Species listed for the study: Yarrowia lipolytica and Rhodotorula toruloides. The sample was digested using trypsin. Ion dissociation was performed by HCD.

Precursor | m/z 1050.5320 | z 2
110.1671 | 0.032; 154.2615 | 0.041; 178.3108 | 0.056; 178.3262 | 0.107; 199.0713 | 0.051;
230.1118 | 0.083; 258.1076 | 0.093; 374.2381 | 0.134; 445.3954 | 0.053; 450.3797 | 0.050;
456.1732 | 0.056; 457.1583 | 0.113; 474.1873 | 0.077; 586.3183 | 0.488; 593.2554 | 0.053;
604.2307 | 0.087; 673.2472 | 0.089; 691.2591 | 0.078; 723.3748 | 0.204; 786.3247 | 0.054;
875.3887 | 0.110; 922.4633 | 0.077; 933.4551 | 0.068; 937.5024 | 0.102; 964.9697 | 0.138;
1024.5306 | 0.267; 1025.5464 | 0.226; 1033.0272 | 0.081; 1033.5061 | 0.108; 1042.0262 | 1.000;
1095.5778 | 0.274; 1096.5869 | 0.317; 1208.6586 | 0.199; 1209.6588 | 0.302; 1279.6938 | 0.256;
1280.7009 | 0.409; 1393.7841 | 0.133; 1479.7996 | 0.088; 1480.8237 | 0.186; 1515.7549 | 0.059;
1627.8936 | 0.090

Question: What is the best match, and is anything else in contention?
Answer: QESEFSLALASTLHPDGVAK (99%)

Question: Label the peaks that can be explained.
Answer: 374.2381 = y4 | 586.3183 = y6 | 723.3748 = y7 | 937.5024 = y9 | 1024.5306 = y10 | 1095.5778 = y11 | 1208.6586 = y12 | 1279.6938 = y13 | 1479.7996 = y15 | 258.1076 = b2 | 474.1873 = b4 | 456.1732 = b4-H2O | 457.1583 = b4-NH3 | 604.2307 = b5-NH3 | 691.2591 = b6-NH3 | 933.4551 = b18-NH3++ | 230.1118 = a2 | 1042.0262 = precursor-NH3++ | 1096.5869 = y11 M+1

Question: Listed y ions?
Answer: y4, y6, y7, y9, y10, y11, y12, y13 and y15.

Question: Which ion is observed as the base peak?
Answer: The ion at m/z 1042.0262 is precursor-NH3++, corresponding to the whole peptide after loss of ammonia.

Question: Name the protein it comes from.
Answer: RNA polymerase Rpb8-domain containing protein (AAT19DRAFT_16679, A0A2T0A428, Rhodotorula toruloides), residues 138 to 157; the same sequence is also encoded elsewhere (other genes: 2).

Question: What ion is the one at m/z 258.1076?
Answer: For m/z 258.1076, the assignment is b2: the first 2 residues (QE), charge 1+.